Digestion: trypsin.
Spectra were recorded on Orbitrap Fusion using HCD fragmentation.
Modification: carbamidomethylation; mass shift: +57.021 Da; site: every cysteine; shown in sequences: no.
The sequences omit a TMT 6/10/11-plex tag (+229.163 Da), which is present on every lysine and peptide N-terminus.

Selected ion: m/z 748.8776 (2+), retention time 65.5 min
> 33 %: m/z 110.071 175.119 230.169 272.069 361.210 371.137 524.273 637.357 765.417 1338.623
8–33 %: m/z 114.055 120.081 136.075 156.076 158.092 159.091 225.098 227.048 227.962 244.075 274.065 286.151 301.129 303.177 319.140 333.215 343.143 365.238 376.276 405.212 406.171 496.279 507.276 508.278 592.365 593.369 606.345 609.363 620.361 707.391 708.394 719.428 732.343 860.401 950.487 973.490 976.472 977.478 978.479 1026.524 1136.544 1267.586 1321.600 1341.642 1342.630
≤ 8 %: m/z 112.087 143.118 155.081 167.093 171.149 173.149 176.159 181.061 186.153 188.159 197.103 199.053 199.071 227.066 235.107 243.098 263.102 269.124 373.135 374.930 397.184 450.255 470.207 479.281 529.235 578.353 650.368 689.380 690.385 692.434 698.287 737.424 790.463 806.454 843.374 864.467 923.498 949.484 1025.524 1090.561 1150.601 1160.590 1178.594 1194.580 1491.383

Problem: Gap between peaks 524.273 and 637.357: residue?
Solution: Observed 113.084, residue mass 113.084, matched to leucine or isoleucine (L/I).

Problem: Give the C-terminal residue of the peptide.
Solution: The residue is arginine (R).

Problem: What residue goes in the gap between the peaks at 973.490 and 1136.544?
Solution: A gap of 163.054 fits tyrosine (Y), residue mass 163.063.

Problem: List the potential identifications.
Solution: MYIQWNEQR (99%)

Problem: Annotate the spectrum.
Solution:
- 112.087: R-NH3 immonium
- 136.075: Y immonium
- 158.092: y1-NH3
- 159.091: W immonium
- 175.119: y1
- 230.169: intact tag
- 286.151: y2-NH3
- 303.177: y2
- 333.215: a1
- 361.210: b1
- 405.212: YIQ internal
- 496.279: a2
- 524.273: b2
- 529.235: y4-NH3
- 609.363: a3
- 637.357: b3
- 732.343: y5
- 737.424: a4
- 765.417: b4
- 843.374: y6-NH3
- 860.401: y6
- 973.490: y7
- 1136.544: y8
- 1194.580: b7

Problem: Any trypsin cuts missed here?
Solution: Missed sites: 0.